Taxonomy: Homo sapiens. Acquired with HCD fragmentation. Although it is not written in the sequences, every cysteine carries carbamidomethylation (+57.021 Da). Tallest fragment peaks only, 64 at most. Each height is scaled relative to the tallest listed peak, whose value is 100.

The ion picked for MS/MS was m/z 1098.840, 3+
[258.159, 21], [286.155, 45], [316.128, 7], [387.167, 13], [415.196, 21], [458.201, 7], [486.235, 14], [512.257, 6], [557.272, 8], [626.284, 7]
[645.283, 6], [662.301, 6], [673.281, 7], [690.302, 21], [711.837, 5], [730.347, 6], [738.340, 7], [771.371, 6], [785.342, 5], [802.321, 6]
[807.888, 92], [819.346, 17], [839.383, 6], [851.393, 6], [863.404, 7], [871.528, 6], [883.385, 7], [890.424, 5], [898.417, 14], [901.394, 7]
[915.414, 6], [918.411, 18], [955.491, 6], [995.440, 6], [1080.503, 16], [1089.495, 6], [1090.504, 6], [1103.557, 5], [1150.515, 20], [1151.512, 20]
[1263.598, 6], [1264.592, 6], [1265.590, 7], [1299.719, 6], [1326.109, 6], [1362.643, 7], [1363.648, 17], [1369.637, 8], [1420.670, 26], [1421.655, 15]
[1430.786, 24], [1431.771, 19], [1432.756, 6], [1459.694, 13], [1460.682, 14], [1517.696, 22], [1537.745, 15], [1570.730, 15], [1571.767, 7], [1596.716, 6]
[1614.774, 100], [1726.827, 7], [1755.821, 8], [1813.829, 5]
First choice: VWEAASGQ(deam)CVYTQAQPPGPGQELTHCTLAH
Chance of being right: 0.40
Not ruled out: VWEAASGQCVYTQ(deam)AQPPGPGQELTHCTLAH 0.20; VWEAASGQCVYTQAQ(deam)PPGPGQELTHCTLAH 0.15; VWEAASGQCVYTQAQPPGPGQELTHCTLAH selected as M+1 0.10
From protein: Transducin beta-like protein 3 (TBL3, Q12788) | Location: 273-302 | Organism: Homo sapiens
Fragment assignments for the first candidate: 258.159 is a_2, 286.155 is b_2, 316.128 is int(WE), 387.167 is int(WEA), 415.196 is b_3, 458.201 is int(WEAA), 486.235 is b_4, 557.272 is b_5, 626.284 is b_6-H2O, 738.340 is y_6, 807.888 is y_15++, 839.383 is y_7, 863.404 is y_16-NH3++, 898.417 is y_17-H2O++, 1326.109 is y_24++, 1363.648 is y_12, 1369.637 is y_25++, 1420.670 is y_13, 1517.696 is y_14, 1614.774 is y_15, 1813.829 is y_17